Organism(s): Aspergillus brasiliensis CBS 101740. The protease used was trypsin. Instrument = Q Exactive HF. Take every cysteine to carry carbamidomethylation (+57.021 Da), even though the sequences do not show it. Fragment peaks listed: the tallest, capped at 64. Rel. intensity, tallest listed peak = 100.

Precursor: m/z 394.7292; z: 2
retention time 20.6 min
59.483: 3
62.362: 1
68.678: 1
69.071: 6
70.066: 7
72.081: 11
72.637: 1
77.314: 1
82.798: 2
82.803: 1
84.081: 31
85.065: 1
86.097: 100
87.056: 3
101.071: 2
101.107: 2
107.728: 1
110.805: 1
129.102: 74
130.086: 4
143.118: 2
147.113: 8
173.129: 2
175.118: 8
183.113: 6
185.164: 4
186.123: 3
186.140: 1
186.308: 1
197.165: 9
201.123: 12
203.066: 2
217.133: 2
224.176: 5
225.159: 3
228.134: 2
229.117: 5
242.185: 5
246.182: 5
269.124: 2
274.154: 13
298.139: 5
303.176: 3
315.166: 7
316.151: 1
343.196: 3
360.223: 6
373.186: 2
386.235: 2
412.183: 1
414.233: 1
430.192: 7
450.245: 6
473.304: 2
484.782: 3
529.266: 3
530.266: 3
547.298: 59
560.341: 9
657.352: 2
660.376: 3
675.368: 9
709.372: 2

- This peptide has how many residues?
  Residue count: 7.

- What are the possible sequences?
  1. IDSLNVK | 99%

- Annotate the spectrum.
  147.113 (y1) | 246.182 (y2) | 360.223 (y3) | 473.304 (y4) | 560.341 (y5) | 675.368 (y6) | 229.117 (b2) | 316.151 (b3) | 129.102 (y1-H2O) | 130.086 (y1-NH3) | 343.196 (y3-NH3) | 657.352 (y6-H2O) | 298.139 (b3-H2O) | 201.123 (a2) | 315.166 (internal SLN) | 414.233 (internal SLNV) | 430.192 (internal DSLN) | 72.081 (V immonium) | 84.081 (K-NH3 immonium) | 86.097 (L/I immonium) | 87.056 (N immonium) | 101.107 (K immonium)

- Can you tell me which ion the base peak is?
  Peak m/z 86.097 -> L/I immonium: the immonium ion of leucine or isoleucine.

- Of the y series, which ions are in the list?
  y1, y2, y3, y4, y5 and y6.

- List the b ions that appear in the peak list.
  b2 and b3.

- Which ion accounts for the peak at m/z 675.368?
  m/z 675.368 is y6: the last 6 residues (DSLNVK), charge 1+.